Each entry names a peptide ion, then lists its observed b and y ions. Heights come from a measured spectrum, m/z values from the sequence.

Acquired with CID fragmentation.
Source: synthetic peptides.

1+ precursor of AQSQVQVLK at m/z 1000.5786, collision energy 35
287.135 2 b(3)
359.265 8 y(3)
415.194 14 b(4)
487.324 67 y(4)
514.262 55 b(5)
586.392 53 y(5)
642.321 44 b(6)
714.451 19 y(6)
741.389 92 b(7)
801.483 100 y(7)
854.473 61 b(8)
929.541 6 y(8)

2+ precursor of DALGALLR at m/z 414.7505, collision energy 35
175.119 4 y(1)
187.071 24 b(2)
288.203 11 y(2)
300.155 41 b(3)
321.719 25 y(6)(2+)
357.177 10 b(4)
401.287 24 y(3)
428.214 12 b(5)
472.324 14 y(4)
529.346 100 y(5)
541.298 8 b(6)
642.430 37 y(6)
654.382 5 b(7)

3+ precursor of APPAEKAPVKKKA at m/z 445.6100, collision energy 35
169.097 7 b(2)
335.734 2 y(6)(2+)
371.253 1 y(7)(2+)
435.300 2 y(8)(2+)
499.821 1 y(9)(2+)
535.340 5 y(10)(2+)
583.866 100 y(11)(2+)
632.393 3 y(12)(2+)
670.461 1 y(6)

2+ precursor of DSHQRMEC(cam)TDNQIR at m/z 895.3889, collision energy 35
530.305 36 y(4)
624.285 2 b(5)
687.762 2 b(11)(2+)
725.830 1 y(11)(2+)
746.379 2 y(6)
751.791 2 b(12)(2+)
794.359 4 y(12)(2+)
808.333 2 b(13)(2+)
837.875 100 y(13)(2+)
884.368 5 b(7)
906.410 6 y(7)
1035.452 2 y(8)
1145.446 9 b(9)
1166.493 5 y(9)
1260.473 33 b(10)
1587.711 1 y(12)
1615.659 3 b(13)

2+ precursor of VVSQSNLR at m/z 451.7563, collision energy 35
175.119 2 y(1)
199.144 24 b(2)
286.176 3 b(3)
288.203 1 y(2)
352.688 20 y(6)(2+)
402.246 7 y(3)
414.235 3 b(4)
489.278 13 y(4)
501.267 2 b(5)
617.337 6 y(5)
704.369 100 y(6)
728.394 1 b(7)
803.437 2 y(7)

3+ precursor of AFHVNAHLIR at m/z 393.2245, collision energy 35
175.119 1 y(1)
219.113 4 b(2)
269.677 4 y(4)(2+)
288.203 5 y(2)
305.195 2 y(5)(2+)
320.664 100 b(6)(2+)
356.172 6 b(3)
362.217 5 y(6)(2+)
401.287 12 y(3)
411.751 25 y(7)(2+)
445.735 3 b(8)(2+)
480.280 84 y(8)(2+)
538.346 2 y(4)
553.815 4 y(9)(2+)
609.383 2 y(5)
640.320 2 b(6)
723.426 5 y(6)